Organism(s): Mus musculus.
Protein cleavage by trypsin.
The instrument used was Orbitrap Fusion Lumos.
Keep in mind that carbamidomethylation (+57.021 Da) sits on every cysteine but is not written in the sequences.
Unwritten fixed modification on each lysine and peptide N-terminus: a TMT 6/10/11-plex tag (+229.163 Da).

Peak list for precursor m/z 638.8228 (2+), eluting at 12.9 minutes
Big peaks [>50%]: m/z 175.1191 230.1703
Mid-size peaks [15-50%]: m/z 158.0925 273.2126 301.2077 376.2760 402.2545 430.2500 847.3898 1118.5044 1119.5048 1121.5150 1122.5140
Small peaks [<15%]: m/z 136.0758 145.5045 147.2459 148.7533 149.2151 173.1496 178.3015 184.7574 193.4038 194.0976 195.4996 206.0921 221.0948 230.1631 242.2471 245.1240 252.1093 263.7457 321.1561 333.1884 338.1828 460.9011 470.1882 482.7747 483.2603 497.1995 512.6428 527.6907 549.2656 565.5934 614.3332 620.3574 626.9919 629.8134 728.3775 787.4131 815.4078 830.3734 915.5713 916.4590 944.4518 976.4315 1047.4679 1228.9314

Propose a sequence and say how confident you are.
AEPSNSEASR 0.99

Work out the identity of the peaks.
230.1703 whole tag
175.1191 y1
847.3898 y8
430.2500 b2
301.2077 b1
158.0925 y1-NH3
402.2545 a2
273.2126 a1
629.8134 precursor-H2O(2+)
944.4518 b7
333.1884 y3
815.4078 b6
976.4315 y9
614.3332 b4
549.2656 y5
728.3775 b5
787.4131 a6
245.1240 y2-NH3
916.4590 a7

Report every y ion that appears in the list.
y1, y3, y5, y8 and y9.

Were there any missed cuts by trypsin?
No missed sites.

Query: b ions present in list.
b1, b2, b4, b5, b6 and b7.